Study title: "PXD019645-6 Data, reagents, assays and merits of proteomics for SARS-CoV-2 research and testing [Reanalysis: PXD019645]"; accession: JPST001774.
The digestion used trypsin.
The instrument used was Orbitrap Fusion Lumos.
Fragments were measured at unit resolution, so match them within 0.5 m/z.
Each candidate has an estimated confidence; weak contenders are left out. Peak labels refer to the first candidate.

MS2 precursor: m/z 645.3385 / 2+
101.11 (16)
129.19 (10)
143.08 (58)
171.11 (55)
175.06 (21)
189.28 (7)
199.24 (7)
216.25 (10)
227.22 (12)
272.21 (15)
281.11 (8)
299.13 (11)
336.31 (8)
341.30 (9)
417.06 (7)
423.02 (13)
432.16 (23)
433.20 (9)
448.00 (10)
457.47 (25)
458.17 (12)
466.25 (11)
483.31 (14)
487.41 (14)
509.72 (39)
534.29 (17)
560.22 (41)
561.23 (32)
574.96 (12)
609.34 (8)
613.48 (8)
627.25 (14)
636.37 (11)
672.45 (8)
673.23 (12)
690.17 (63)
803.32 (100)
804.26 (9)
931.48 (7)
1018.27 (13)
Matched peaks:
- 175.06: y1
- 432.16: y3
- 690.17: y5
- 803.32: y6
- 931.48: y7
- 466.25: y7^2
- 1018.27: y8
- 509.72: y8^2
- 560.22: y9^2
- 171.11: b2
- 272.21: b3
- 487.41: b5
- 673.23: y5-NH3
- 341.30: b4-H2O
- 143.08: a2
- 636.37: parent-H2O^2
- 433.20: y3 M+1
- 804.26: y6 M+1
Best candidate: GLTSQLEEKER
Match confidence: 99%
Modified residues: none
Monoisotopic mass: 1288.6623 Da
Precursor mass error: +0.1 ppm
Intensity explained: 65%
Backbone bonds with an ion: 7 of 10
Residues the ladder does not order: G1-L2, K9-E10